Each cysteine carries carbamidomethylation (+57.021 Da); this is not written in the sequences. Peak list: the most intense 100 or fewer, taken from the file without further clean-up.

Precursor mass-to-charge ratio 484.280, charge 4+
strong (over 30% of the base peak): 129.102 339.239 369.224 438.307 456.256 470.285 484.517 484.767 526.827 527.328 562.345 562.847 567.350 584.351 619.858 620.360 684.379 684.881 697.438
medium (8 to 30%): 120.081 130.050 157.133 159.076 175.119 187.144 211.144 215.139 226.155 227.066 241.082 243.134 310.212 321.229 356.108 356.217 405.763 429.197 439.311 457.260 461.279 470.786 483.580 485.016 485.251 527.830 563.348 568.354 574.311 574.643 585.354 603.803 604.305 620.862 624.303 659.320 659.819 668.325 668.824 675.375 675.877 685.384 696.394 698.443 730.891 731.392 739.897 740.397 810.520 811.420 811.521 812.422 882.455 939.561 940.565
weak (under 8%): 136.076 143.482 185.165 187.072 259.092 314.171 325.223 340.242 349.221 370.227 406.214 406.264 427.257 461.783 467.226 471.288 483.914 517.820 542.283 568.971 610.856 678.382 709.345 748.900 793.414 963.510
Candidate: KPLVEEDALEILKSPPR [0.99]
Modified residues: none
Chemical formula: C87H148N22O27
Monoisotopic mass: 1933.0884 Da
Matched intensity: 80%
Backbone bonds with an ion: 14 of 16
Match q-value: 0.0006
Protein's organism: Caenorhabditis elegans
Observed mass: 1933.091 Da
Order taken from the database: K1-P2
Peak labels: y1 = 175.119 | y3 = 369.224 | y4 = 456.256 | y5 = 584.351 | y6 = 697.438 | y6^2 = 349.221 | y7 = 810.520 | y7^2 = 405.763 | y8 = 939.561 | y8^2 = 470.285 | y9^2 = 526.827 | y10^2 = 562.345 | y11^2 = 619.858 | y12^2 = 684.379 | y13^2 = 748.900 | b2 = 226.155 | b3 = 339.239 | b4 = 438.307 | b5 = 567.350 | b6 = 696.394 | b7 = 811.420 | b7^2 = 406.214 | b8 = 882.455 | y8-H2O^2 = 461.279 | y9-H2O^2 = 517.820 | y11-H2O^2 = 610.856 | y12-H2O^2 = 675.375 | y13-H2O^2 = 739.897 | b3-H2O = 321.229 | b4-NH3^2 = 211.144 | b6-H2O = 678.382 | b7-H2O = 793.414 | internal DA-CO = 159.076 | internal DA = 187.072 | internal LE-CO = 215.139 | internal EE-H2O = 241.082 | internal LE = 243.134 | internal EE = 259.092 | internal PLV = 310.212 | internal ALE = 314.171 | internal LEI = 356.217 | internal ALEI = 427.257 | internal EDAL = 429.197 | b3 isotope = 340.242 | y3 isotope = 370.227 | y7^2 isotope = 406.264 | b4 isotope = 439.311 | y4 isotope = 457.260 | y8-H2O^2 isotope = 461.783 | y8^2 isotope = 470.786 | y8^2 2nd isotope = 471.288 | y9^2 isotope = 527.328 | y9^2 2nd isotope = 527.830 | y10^2 isotope = 562.847 | y10^2 2nd isotope = 563.348 | b5 isotope = 568.354 | y5 isotope = 585.354 | y11^2 isotope = 620.360 | y11^2 2nd isotope = 620.862 | y12-H2O^2 isotope = 675.877 | y12^2 isotope = 684.881 | y12^2 2nd isotope = 685.384 | y6 isotope = 698.443 | y13-H2O^2 isotope = 740.397 | y7 isotope = 811.521 | b7 isotope = 812.422 | y8 isotope = 940.565

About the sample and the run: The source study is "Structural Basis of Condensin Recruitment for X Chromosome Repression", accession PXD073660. The sample was obtained from Caenorhabditis elegans. Experimental condition: treatment: BS3 cross-linking; dose: 0.5 mM BS3; extract: in-gel trypsin digest of cross-linked bands. Digestion: trypsin. Instrument = Orbitrap Ascend.